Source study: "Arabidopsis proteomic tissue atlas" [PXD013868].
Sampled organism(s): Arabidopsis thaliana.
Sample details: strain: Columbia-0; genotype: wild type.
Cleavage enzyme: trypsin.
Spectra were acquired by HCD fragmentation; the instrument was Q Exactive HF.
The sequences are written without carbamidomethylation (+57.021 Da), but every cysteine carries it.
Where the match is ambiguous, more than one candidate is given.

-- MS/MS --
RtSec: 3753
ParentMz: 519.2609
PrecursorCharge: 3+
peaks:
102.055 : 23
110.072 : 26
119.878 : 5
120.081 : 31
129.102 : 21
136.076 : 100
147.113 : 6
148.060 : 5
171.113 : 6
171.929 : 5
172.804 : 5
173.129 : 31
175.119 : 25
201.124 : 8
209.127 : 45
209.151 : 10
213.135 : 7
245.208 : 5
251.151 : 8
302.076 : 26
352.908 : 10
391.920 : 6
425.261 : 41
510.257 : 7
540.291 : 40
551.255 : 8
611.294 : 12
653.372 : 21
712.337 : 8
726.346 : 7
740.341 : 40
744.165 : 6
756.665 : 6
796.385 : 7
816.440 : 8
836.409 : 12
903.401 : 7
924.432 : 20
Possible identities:
  QRYYEYLDHLR (confident, 99%)
PTMs: none; Elemental formula: C71H102N20O20; Calculated monoisotopic mass: 1554.7579 Da; Mass error: +1.9 ppm; Cleavages seen: 6 of 10; Measured neutral mass: 1554.761 Da; Order taken from the database: Q1-Y4, H9-L10
Annotation: E immonium 102.055, H immonium 110.072, Y immonium 136.076, y1 175.119, y3^2 213.135, internal-HL 251.151, y3 425.261, y4 540.291, b4 611.294, y5 653.372, b5 740.341, y6 816.440, b6 903.401